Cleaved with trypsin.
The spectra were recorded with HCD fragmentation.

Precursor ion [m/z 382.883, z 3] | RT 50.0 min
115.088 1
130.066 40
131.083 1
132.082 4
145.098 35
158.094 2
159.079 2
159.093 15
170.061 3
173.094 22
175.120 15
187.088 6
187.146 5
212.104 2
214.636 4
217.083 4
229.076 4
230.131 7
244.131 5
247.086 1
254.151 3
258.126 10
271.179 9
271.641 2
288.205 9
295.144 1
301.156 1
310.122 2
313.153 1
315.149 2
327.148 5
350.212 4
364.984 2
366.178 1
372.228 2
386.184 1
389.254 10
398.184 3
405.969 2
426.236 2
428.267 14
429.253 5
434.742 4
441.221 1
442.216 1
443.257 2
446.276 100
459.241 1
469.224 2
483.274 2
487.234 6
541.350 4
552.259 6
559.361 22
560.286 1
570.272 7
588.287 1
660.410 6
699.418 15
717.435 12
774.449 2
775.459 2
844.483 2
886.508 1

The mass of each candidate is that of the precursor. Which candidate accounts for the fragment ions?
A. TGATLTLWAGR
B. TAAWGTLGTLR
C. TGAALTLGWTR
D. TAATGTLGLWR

B - TAAWGTLGTLR. Number of matched b and y ions: 2 for A, 11 for B, 3 for C and 3 for D.

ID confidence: 99%
Fragment assignments: 446.276 [y4], 145.098 [a2], 173.094 [b2], 559.361 [y5], 175.120 [y1], 159.093 [immonium W], 699.418 [y7-H2O], 428.267 [y4-H2O], 717.435 [y7], 258.126 [internal-AW], 389.254 [y3], 288.205 [y2], 271.179 [y2-NH3], 230.131 [internal-AW-CO], 570.272 [b6-H2O], 487.234 [b5], 660.410 [y6], 429.253 [y4-NH3], 244.131 [b3], 350.212 [y7-H2O++], 541.350 [y5-H2O], 214.636 [y4-H2O++], 159.079 [internal-GT], 315.149 [internal-AWG], 372.228 [y3-NH3], 158.094 [y1-NH3], 443.257 [y8-H2O++], 469.224 [b5-H2O], 459.241 [a5], 588.287 [b6], 131.083 [internal-GT-CO], 386.184 [internal-AAWG], 560.286 [a6]